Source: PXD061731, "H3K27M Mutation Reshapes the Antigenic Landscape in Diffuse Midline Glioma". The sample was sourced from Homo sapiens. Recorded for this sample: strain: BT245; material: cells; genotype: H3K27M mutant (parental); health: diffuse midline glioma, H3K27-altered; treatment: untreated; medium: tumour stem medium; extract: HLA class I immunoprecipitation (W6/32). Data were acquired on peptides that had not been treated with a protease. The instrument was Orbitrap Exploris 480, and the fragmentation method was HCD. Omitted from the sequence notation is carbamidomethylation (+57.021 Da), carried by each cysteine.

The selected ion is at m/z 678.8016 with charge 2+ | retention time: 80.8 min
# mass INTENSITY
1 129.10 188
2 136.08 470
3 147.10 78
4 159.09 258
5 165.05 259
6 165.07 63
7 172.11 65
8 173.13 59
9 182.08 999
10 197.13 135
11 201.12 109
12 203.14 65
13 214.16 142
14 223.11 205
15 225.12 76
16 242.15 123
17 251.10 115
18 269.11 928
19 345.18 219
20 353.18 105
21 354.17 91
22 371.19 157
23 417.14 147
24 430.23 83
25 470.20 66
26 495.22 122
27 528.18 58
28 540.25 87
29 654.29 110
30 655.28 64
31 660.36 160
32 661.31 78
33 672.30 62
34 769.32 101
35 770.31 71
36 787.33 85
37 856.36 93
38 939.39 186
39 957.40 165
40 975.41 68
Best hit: QLEWDDSTLSY
How sure: 0.99
Other candidates: -
Chemical formula: C60H85N13O23 | Theoretical neutral mass: 1355.5881 Da | Mass error: +0.4 ppm | Explained intensity: 70% | Bonds covered: 7 of 10 | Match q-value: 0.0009 | Source protein: Calsyntenin-1 (CLSTN1, O94985) | Position in protein: 971-981 | Organism: Homo sapiens | Neutral mass: 1355.589 Da | Residues whose order the peaks leave open: Q1-L2, W4-D5, S7-T8
Labelled peaks: y1 +Y at 182.08, y2 +S at 269.11, b2 +QL at 242.15, b3 +E at 371.19, b5 +WD at 672.30, b6 +D at 787.33, b8 +ST at 975.41, y2-H2O at 251.10, b2-NH3 at 225.12, b3-H2O at 353.18, b3-NH3 at 354.17, b4-NH3 at 540.25, b5-H2O at 654.29, b5-NH3 at 655.28, b6-H2O at 769.32, b6-NH3 at 770.31, b7-H2O at 856.36, b8-H2O at 957.40, a2 at 214.16, LS-CO internal at 173.13, LS internal at 201.12, WDD internal at 417.14, imm. Y at 136.08, imm. W at 159.09